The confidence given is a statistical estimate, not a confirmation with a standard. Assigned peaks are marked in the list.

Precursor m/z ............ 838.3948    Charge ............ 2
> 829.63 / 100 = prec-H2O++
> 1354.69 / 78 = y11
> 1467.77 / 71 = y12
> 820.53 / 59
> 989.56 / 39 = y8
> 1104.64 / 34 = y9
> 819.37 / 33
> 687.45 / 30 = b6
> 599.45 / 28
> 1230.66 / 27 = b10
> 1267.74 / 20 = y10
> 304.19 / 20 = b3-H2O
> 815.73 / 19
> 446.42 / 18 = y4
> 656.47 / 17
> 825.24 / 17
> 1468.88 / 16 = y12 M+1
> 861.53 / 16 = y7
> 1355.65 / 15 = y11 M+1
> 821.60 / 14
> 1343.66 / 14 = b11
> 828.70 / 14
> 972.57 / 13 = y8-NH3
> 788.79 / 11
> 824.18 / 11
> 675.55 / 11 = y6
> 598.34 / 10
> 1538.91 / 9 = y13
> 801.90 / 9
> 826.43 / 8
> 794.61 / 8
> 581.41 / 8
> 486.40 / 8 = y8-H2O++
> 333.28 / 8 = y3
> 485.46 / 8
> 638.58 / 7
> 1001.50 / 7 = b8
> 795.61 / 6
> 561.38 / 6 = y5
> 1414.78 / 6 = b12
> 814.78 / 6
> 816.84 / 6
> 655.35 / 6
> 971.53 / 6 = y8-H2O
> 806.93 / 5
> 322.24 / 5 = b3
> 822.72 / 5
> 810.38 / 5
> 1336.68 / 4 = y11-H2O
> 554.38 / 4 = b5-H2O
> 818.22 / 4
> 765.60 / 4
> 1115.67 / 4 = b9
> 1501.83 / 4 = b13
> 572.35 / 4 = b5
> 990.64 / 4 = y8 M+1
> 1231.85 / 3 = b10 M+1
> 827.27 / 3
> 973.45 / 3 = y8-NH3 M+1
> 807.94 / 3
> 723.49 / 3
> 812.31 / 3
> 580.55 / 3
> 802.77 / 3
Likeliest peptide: HAISYDQWNDIASR
Estimated probability: 99%
Not ruled out: nothing close
Mods: none | Theoretical neutral mass: 1674.7750 Da | Precursor mass error: +0.0 ppm | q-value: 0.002 | Source protein: Triacylglycerol lipase 5 (TGL5, Q12043) | Organism: Saccharomyces cerevisiae | Precursor neutral mass: 1674.775 Da | Order taken from the database: none

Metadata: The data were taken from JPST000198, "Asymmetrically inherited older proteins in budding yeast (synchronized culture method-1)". The sample was sourced from Saccharomyces cerevisiae. Conditions of this sample: material: mother cells; treatment: alpha-factor synchronization; time: one cell cycle after G1 release; fraction: fraction 7. Proteins were proteolysed with trypsin. Instrument: LTQ Orbitrap. Fragment masses are of low resolution, good to about 0.5 m/z.